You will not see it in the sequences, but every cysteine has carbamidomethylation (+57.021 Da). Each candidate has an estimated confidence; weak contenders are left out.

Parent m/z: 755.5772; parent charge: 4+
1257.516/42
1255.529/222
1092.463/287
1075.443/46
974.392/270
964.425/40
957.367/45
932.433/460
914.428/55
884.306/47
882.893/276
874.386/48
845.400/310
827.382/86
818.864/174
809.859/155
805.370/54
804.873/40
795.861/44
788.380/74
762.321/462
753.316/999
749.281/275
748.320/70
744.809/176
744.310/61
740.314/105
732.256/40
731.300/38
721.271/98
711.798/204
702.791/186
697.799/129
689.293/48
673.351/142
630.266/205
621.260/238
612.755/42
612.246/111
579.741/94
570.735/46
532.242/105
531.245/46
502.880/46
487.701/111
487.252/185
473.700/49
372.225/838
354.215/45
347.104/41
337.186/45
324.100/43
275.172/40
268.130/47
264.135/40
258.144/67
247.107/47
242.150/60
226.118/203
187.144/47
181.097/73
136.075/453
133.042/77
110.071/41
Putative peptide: CGEQHHPQPSTYTLQYCSGDSVDPQK
Probability correct: 99%
Mods: only the fixed ones
Molecular formula: C126H187N37O46S2
Calculated mass: 3018.2872 Da
Source protein: SAG-related sequence SRS57 (SRS57, A0A125YY85)
Residues: 237-262
Organism: Toxoplasma gondii
Precursor neutral mass: 3018.280 Da
What each peak is:
1257.516/42 (?)
1255.529/222 (y11)
1092.463/287 (y10)
1075.443/46 (y10-NH3)
974.392/270 (b8)
964.425/40 (b16²⁺)
957.367/45 (b8-NH3)
932.433/460 (y9)
914.428/55 (y9-H2O)
884.306/47 (?)
882.893/276 (b15²⁺)
874.386/48 (b15-NH3²⁺)
845.400/310 (y8)
827.382/86 (?)
818.864/174 (b14²⁺)
809.859/155 (b14-H2O²⁺)
805.370/54 (?)
804.873/40 (?)
795.861/44 (?)
788.380/74 (y7)
762.321/462 (b13²⁺)
753.316/999 (b13-H2O²⁺)
749.281/275 (b6)
748.320/70 (?)
744.809/176 (?)
744.310/61 (?)
740.314/105 (?)
732.256/40 (b6-NH3)
731.300/38 (?)
721.271/98 (?)
711.798/204 (b12²⁺)
702.791/186 (b12-H2O²⁺)
697.799/129 (?)
689.293/48 (?)
673.351/142 (y6)
630.266/205 (b11²⁺)
621.260/238 (b11-H2O²⁺)
612.755/42 (?)
612.246/111 (?)
579.741/94 (b10²⁺)
570.735/46 (b10-H2O²⁺)
532.242/105 (?)
531.245/46 (?)
502.880/46 (?)
487.701/111 (b8²⁺)
487.252/185 (y4)
473.700/49 (?)
372.225/838 (y3)
354.215/45 (y3-H2O)
347.104/41 (b3)
337.186/45 (?)
324.100/43 (internal-YC)
275.172/40 (y2)
268.130/47 (?)
264.135/40 (?)
258.144/67 (y2-NH3)
247.107/47 (?)
242.150/60 (internal-LQ)
226.118/203 (internal-PQ)
187.144/47 (?)
181.097/73 (?)
136.075/453 (immonium Y)
133.042/77 (a1)
110.071/41 (immonium H)

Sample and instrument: The sample originates from Toxoplasma gondii ME49. Sample details: strain: ME49; extract: in-gel tryptic digest. Protease used: trypsin. Acquired on Orbitrap Eclipse.